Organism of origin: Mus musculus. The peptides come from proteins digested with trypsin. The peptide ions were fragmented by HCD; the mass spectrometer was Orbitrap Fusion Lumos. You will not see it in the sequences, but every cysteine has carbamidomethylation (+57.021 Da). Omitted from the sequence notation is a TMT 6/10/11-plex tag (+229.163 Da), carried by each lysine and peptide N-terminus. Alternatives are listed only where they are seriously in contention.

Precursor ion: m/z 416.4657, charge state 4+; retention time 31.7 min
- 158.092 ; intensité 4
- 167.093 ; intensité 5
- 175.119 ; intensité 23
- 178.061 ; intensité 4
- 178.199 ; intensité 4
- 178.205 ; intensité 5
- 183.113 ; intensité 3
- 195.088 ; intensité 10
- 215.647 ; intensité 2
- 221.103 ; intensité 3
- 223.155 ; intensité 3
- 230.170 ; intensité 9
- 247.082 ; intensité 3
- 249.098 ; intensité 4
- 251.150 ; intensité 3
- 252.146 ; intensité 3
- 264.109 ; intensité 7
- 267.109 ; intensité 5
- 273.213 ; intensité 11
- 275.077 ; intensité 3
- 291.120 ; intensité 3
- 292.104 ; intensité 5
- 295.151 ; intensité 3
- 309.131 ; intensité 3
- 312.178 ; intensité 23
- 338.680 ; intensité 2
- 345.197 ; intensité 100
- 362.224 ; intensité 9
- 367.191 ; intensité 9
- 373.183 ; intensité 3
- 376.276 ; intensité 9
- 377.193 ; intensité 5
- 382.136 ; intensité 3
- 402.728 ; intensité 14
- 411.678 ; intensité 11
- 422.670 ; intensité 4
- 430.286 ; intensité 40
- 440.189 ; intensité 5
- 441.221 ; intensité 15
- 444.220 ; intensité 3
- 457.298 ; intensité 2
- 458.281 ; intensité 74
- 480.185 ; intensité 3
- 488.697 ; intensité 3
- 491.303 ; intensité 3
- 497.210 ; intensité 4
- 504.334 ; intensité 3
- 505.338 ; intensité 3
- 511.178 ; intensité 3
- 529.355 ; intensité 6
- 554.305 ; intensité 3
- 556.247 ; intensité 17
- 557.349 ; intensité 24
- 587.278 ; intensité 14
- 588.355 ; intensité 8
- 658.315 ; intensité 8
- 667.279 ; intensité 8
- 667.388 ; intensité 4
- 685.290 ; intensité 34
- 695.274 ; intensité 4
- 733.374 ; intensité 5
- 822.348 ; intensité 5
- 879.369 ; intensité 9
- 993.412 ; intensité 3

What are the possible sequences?
DIVLNGHEDEHR (confidence 99%)

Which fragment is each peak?
y1-NH3 (158.092) | int(GH-CO) (167.093) | y1 (175.119) | int(GH) (195.088) | intact tag (230.170) | int(HE-H2O) (249.098) | int(HE) (267.109) | y2-NH3 (295.151) | int(NGH) (309.131) | y2 (312.178) | b1 (345.197) | int(HED) (382.136) | y6^2+ (411.678) | a2 (430.286) | y7^2+ (440.189) | y3 (441.221) | b2 (458.281) | y8-NH3^2+ (488.697) | y8^2+ (497.210) | int(HEDE) (511.178) | a3 (529.355) | b8^2+ (554.305) | y4 (556.247) | b3 (557.349) | y5-H2O (667.279) | y5 (685.290) | y6 (822.348) | y7 (879.369) | y8 (993.412)

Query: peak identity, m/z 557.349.
The peak at m/z 557.349 is the ion b3, which here means the first 3 residues (DIV), charge 1+.